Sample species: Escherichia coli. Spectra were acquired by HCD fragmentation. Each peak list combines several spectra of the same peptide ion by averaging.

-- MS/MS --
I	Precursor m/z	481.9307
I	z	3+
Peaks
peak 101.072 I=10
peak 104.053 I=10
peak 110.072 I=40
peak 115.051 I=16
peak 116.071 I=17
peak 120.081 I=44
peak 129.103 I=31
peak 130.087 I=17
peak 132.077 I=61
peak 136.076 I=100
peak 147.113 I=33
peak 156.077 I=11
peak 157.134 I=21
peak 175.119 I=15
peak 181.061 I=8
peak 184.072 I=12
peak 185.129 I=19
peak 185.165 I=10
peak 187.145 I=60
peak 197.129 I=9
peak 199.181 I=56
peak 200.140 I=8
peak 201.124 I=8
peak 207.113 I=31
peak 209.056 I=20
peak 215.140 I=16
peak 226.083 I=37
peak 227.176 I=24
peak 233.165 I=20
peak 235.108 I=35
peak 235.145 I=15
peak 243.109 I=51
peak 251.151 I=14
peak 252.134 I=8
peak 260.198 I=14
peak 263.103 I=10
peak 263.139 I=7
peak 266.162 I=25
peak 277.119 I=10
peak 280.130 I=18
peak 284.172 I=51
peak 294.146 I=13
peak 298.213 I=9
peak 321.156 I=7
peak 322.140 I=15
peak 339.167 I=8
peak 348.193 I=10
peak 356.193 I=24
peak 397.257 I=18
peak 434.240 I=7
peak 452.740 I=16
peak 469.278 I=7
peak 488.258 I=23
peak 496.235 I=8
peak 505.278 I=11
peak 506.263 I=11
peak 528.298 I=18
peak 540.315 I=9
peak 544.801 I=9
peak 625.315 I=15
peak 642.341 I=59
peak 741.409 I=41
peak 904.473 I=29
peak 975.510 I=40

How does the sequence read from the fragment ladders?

The precursor at m/z 481.9307 with charge 3+ has a neutral mass of 1442.770 Da.

We read the y series from the C-terminus, starting from water plus a proton (19.018):
y1 147.113: +128.095 = K
y2 284.172: +137.059 = H
y3 397.257: +113.085 = L/I
y4 528.298: +131.041 = M
y5 642.341: +114.043 = N
y6 741.409: +99.068 = V
y7 904.473: +163.064 = Y
y8 975.510: +71.037 = A
From the final y ion to the full peptide (MH+): 468.27 = residues left unassigned

From the N-terminus, the b series, with one proton (1.007) as its origin:
b2 243.109: +242.102 = a gap that may be N + Q (this step gives no order)
b3 356.193: +113.084 = L/I
b4 469.278: +113.085 = L/I
b5 540.315: +71.037 = A

What the steps support is <gap 242.102>LLAYVNMLHK; they leave the rest open. Mass does not tell L from I, so L stands for either.

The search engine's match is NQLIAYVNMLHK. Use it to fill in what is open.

242.102: NQ, 242.102 by calculation
Total: 1442.770 Da calculated, 1442.770 Da from the precursor.

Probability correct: 99%
Ions assigned: 101.072 is Q immonium | 104.053 is M immonium | 110.072 is H immonium | 129.103 is y1-H2O | 130.087 is y1-NH3 | 136.076 is Y immonium | 147.113 is y1 | 157.134 is internal-IA-CO | 185.129 is internal-IA | 199.181 is internal-LI-CO | 207.113 is internal-AY-CO | 226.083 is b2-NH3 | 227.176 is internal-LI | 235.108 is internal-AY | 235.145 is internal-YV-CO | 243.109 is b2 | 251.151 is internal-LH | 263.139 is internal-YV | 266.162 is y2-H2O | 284.172 is y2 | 298.213 is internal-LIA | 339.167 is b3-NH3 | 348.193 is internal-IAY | 356.193 is b3 | 397.257 is y3 | 452.740 is y7^2+ | 469.278 is b4 | 488.258 is y8^2+ | 496.235 is internal-NMLH | 528.298 is y4 | 540.315 is b5 | 544.801 is y9^2+ | 625.315 is y5-NH3 | 642.341 is y5 | 741.409 is y6 | 904.473 is y7 | 975.510 is y8